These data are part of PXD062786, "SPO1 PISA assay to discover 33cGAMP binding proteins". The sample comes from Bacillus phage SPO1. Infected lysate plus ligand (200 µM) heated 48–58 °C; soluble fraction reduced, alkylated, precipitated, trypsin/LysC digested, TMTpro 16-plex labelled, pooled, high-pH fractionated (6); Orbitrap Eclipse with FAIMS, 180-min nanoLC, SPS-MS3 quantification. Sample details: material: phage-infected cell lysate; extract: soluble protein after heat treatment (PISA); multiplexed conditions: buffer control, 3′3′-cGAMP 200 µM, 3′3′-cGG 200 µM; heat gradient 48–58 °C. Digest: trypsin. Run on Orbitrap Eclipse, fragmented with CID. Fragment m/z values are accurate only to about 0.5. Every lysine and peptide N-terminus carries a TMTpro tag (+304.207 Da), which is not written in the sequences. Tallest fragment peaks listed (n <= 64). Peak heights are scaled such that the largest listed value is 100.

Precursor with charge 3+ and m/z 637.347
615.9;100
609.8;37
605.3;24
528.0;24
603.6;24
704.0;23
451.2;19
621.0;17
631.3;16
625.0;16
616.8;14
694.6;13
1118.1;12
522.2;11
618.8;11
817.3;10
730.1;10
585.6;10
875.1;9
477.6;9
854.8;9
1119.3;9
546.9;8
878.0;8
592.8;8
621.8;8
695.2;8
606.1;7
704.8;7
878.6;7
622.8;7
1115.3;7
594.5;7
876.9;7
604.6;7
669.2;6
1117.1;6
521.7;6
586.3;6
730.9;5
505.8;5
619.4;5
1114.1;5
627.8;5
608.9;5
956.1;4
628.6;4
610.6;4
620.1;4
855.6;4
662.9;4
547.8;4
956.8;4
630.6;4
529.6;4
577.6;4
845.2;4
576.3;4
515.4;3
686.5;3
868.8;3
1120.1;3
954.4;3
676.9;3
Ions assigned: y1 = 451.2, y2 = 522.2, y3 = 669.2, y8(2+) = 603.6, b5 = 817.3, b6 = 954.4, b6(2+) = 477.6, b7(2+) = 528.0, b8(2+) = 585.6, b10(2+) = 694.6, b11(2+) = 730.1, precursor-H2O(3+) = 631.3
Candidate sequences:
#1 GNVEIHTN[+0.9840]AM[+15.9949]AK, highly likely
Mods: deamidation on N8 and oxidation on M10
Theoretical neutral mass: 1909.0224 Da
Matched intensity: 24%
Cleavages seen: 8 of 11
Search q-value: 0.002
Precursor neutral mass: 1909.019 Da